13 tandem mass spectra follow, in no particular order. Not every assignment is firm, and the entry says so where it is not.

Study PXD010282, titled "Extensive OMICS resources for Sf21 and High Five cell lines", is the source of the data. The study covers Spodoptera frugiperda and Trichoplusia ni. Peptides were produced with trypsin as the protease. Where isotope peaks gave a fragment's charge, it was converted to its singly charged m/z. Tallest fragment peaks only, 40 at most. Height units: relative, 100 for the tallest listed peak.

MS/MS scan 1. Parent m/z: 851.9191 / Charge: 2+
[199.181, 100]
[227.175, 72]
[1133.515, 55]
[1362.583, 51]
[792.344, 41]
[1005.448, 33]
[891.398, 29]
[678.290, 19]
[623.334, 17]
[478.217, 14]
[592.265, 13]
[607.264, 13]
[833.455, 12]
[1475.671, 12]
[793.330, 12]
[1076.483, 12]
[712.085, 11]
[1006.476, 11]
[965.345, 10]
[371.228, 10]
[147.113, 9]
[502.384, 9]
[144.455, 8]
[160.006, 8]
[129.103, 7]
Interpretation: LLLDNGANVNAEDSEK picked at isotope +1
Assignment confidence: 0.99
Also possible: none
Ion assignments: 147.113 [y_1]; 478.217 [y_4]; 607.264 [y_5]; 678.290 [y_6]; 792.344 [y_7]; 891.398 [y_8]; 1005.448 [y_9]; 1076.483 [y_10]; 1133.515 [y_11]; 1362.583 [y_13]; 1475.671 [y_14]; 227.175 [b_2]; 129.103 [y_1-H2O]; 199.181 [a_2]

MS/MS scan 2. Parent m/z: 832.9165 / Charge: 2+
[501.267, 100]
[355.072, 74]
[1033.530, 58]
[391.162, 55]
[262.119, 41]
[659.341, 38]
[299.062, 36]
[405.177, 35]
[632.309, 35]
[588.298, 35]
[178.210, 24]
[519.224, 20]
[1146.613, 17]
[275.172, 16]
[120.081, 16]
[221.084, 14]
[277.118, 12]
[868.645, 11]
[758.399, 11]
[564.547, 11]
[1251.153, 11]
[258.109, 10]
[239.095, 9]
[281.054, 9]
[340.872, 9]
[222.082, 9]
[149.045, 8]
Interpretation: (carb)-AFEQIFQVASPEQK
Assignment confidence: 0.90
Also possible: none
Ion assignments: 275.172 [y_2]; 501.267 [y_4]; 588.298 [y_5]; 659.341 [y_6]; 758.399 [y_7]; 1033.530 [y_9]; 1146.613 [y_10]; 262.119 [b_2]; 391.162 [b_3]; 519.224 [b_4]; 632.309 [b_5]; 258.109 [int EQ]; 277.118 [int FE]; 405.177 [int FEQ]; 120.081 [imm(F)]

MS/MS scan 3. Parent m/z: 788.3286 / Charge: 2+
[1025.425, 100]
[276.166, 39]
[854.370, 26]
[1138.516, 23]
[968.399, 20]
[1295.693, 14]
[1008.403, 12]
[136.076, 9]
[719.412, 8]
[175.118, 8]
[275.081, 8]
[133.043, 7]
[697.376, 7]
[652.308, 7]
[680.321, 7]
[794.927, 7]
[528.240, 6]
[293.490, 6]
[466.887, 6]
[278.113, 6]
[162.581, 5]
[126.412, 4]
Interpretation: YGGC(cam)LGNSN(deam)NFDTR
Assignment confidence: 0.85
Also possible: YGGC(cam)LGNSNN(deam)FDTR (prob. 0.10)
Ion assignments (top candidate): 175.118 [y_1]; 276.166 [y_2]; 652.308 [y_5]; 854.370 [y_7]; 968.399 [y_8]; 1025.425 [y_9]; 1138.516 [y_10]; 278.113 [b_3]; 1008.403 [y_9-NH3]; 275.081 [int GGC(cam)]; 133.043 [imm(C(cam))]; 136.076 [imm(Y)]

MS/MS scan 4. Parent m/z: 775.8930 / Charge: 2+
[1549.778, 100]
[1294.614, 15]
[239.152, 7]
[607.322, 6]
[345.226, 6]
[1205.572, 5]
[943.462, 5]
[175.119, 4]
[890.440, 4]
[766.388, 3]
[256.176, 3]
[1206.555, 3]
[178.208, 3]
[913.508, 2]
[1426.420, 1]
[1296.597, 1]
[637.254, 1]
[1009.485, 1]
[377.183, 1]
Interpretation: VRPSGYPADFDVAR picked at isotope +1
Assignment confidence: 0.90
Also possible: none
Ion assignments: 175.119 [y_1]; 345.226 [y_3]; 607.322 [y_5]; 890.440 [y_8]; 1294.614 [y_12]; 256.176 [b_2]; 943.462 [b_9]; 1205.572 [b_11]; 239.152 [b_2-NH3]; 766.388 [precursor-H2O++]; 1549.778 [precursor]

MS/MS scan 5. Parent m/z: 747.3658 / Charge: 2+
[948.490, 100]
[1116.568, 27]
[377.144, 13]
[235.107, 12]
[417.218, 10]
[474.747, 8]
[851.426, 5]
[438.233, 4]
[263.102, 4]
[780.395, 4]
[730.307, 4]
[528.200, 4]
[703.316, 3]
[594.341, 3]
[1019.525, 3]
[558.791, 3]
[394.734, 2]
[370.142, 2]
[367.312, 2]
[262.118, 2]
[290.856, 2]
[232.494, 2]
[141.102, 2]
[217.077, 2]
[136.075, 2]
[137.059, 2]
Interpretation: DFNPAPAGERPPQP picked at isotope +1
Assignment confidence: 0.99
Also possible: none
Ion assignments: 438.233 [y_4]; 594.341 [y_5]; 780.395 [y_7]; 851.426 [y_8]; 948.490 [y_9]; 474.747 [y_9++]; 1019.525 [y_10]; 1116.568 [y_11]; 558.791 [y_11++]; 263.102 [b_2]; 377.144 [b_3]; 417.218 [y_8-H2O++]; 528.200 [b_5-NH3]; 235.107 [a_2]; 262.118 [int FN]

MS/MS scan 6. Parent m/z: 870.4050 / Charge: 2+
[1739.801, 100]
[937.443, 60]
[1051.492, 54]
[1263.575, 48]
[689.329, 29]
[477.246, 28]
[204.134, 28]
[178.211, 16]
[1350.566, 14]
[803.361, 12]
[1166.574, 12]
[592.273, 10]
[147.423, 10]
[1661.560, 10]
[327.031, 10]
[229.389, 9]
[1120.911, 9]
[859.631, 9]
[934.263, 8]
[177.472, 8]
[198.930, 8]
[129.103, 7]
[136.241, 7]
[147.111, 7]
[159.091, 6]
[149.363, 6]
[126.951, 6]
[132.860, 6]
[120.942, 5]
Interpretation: YLERPYDNPN(deam)SWGK
Assignment confidence: 0.90
Also possible: none
Ion assignments: 147.111 [y_1]; 204.134 [y_2]; 477.246 [y_4]; 592.273 [y_5]; 689.329 [y_6]; 803.361 [y_7]; 937.443 [b_7]; 1051.492 [b_8]; 1263.575 [b_10]; 129.103 [y_1-H2O]; 1739.801 [precursor]; 159.091 [imm(W)]

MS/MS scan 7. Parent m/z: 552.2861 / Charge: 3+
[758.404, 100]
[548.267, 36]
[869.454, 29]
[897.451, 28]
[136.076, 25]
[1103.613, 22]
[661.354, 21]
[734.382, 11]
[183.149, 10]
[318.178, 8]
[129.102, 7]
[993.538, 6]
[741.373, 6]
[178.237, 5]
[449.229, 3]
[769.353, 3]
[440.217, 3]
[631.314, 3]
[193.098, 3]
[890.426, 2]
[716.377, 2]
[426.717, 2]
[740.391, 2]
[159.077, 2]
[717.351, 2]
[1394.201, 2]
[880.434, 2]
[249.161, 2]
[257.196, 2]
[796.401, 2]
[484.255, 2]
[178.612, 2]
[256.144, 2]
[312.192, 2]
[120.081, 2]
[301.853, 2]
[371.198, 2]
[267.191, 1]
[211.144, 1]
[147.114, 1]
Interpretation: KKN(deam)GFTGYPITENGK
Assignment confidence: 0.80
Also possible: none
Ion assignments: 147.114 [y_1]; 318.178 [y_3]; 548.267 [y_5]; 661.354 [y_6]; 758.404 [y_7]; 257.196 [b_2]; 129.102 [b_2++]; 734.382 [b_7]; 897.451 [b_8]; 449.229 [b_8++]; 740.391 [y_7-H2O]; 741.373 [y_7-NH3]; 371.198 [y_7-NH3++]; 716.377 [b_7-H2O]; 717.351 [b_7-NH3]; 880.434 [b_8-NH3]; 440.217 [b_8-H2O++]; 869.454 [a_8]; 159.077 [int TG]; 183.149 [int PI-CO]; 211.144 [int PI]; 312.192 [int PIT]; 120.081 [imm(F)]; 136.076 [imm(Y)]

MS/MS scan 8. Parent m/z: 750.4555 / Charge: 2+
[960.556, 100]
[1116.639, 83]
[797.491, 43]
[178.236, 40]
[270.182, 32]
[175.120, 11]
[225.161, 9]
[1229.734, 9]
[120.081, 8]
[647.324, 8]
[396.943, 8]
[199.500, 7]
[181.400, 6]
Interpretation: VGLLGVYGLEPLLR picked at isotope +1
Assignment confidence: 0.90
Also possible: none
Ion assignments: 175.120 [y_1]; 797.491 [y_7]; 960.556 [y_8]; 1116.639 [y_10]; 1229.734 [y_11]; 270.182 [b_3]

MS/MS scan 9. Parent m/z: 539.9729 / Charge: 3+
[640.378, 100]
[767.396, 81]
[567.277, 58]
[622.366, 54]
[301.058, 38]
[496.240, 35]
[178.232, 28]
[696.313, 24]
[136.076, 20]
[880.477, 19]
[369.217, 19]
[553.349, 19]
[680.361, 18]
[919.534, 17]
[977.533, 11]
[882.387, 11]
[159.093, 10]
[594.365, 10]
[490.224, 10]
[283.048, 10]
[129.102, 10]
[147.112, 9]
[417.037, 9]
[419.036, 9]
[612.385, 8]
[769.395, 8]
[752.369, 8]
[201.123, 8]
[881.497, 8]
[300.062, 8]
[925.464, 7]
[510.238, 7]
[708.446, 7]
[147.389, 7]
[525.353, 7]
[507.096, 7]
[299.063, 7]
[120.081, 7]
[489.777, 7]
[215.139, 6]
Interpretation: IRPSVSPLSLAGYEK picked at isotope +1
Assignment confidence: 0.99
Also possible: none
Ion assignments: 147.112 [y_1]; 496.240 [y_4]; 567.277 [y_5]; 680.361 [y_6]; 767.396 [y_7]; 880.477 [y_8]; 977.533 [y_9]; 553.349 [b_5]; 640.378 [b_6]; 369.217 [b_7++]; 129.102 [y_1-H2O]; 622.366 [b_6-H2O]; 919.534 [b_9-H2O]; 525.353 [a_5]; 612.385 [a_6]; 201.123 [int LS]; 136.076 [imm(Y)]

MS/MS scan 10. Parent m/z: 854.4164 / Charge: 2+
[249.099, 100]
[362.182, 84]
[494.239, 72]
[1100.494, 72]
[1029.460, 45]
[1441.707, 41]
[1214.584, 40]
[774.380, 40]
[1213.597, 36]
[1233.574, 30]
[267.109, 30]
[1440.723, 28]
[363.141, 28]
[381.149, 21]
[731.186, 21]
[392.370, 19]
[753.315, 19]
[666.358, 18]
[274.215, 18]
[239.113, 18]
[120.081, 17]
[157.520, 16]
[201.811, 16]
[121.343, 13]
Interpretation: HENILAYIGSDMTSR picked at isotope +1
Assignment confidence: 0.99
Also possible: none
Ion assignments: 753.315 [y_7]; 1029.460 [y_9]; 1100.494 [y_10]; 1440.723 [y_13]; 267.109 [b_2]; 381.149 [b_3]; 494.239 [b_4]; 1213.597 [b_11]; 249.099 [b_2-H2O]; 363.141 [b_3-H2O]; 239.113 [a_2]

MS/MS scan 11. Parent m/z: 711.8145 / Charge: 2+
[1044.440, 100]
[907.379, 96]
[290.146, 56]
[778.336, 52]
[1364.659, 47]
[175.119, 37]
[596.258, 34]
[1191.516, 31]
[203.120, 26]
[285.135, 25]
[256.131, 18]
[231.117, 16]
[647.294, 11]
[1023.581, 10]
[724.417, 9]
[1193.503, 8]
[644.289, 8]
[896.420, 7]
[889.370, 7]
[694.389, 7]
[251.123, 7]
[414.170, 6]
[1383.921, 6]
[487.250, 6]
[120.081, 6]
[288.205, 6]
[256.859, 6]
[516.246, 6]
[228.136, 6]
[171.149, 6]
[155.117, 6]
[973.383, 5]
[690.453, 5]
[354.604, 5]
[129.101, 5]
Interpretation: VMFHEMELDDR picked at isotope +1
Assignment confidence: 0.99
Also possible: none
Ion assignments: 175.119 [y_1]; 290.146 [y_2]; 647.294 [y_5]; 778.336 [y_6]; 907.379 [y_7]; 1044.440 [y_8]; 1191.516 [y_9]; 596.258 [y_9++]; 231.117 [b_2]; 644.289 [b_5]; 889.370 [y_7-H2O]; 203.120 [a_2]; 285.135 [int FH]; 120.081 [imm(F)]

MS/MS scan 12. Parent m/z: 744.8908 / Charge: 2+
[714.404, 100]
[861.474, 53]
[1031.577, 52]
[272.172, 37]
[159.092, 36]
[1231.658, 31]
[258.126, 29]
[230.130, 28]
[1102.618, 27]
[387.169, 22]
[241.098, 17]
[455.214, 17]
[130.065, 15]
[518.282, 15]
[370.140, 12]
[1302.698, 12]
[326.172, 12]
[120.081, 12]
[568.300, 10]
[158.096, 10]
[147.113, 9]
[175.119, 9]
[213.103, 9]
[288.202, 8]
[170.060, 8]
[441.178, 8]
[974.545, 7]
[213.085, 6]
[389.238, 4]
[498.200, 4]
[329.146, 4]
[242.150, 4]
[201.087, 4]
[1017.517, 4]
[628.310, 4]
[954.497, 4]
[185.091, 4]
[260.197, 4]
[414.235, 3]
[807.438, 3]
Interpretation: WAEAGLFPVEELK
Assignment confidence: 0.99
Also possible: none
Ion assignments: 147.113 [y_1]; 260.197 [y_2]; 389.238 [y_3]; 518.282 [y_4]; 714.404 [y_6]; 861.474 [y_7]; 974.545 [y_8]; 1031.577 [y_9]; 1102.618 [y_10]; 1231.658 [y_11]; 1302.698 [y_12]; 258.126 [b_2]; 387.169 [b_3]; 628.310 [b_6]; 230.130 [a_2]; 201.087 [int AE]; 242.150 [int AGL]; 326.172 [int PVE]; 329.146 [int AEAG]; 455.214 [int PVEE]; 568.300 [int PVEEL]; 120.081 [imm(F)]; 159.092 [imm(W)]

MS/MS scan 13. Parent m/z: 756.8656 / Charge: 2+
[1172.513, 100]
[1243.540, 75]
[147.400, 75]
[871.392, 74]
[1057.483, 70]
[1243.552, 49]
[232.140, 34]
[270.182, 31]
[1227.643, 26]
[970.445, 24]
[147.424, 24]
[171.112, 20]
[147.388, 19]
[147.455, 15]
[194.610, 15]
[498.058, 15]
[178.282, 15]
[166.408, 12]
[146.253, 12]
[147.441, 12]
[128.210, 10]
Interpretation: LGVAN(deam)SVLC(cam)NHDGR
Assignment confidence: 0.85
Also possible: none
Ion assignments: 232.140 [y_2]; 871.392 [y_7]; 970.445 [y_8]; 1057.483 [y_9]; 1172.513 [y_10]; 1243.552 [y_11]; 171.112 [b_2]; 270.182 [b_3]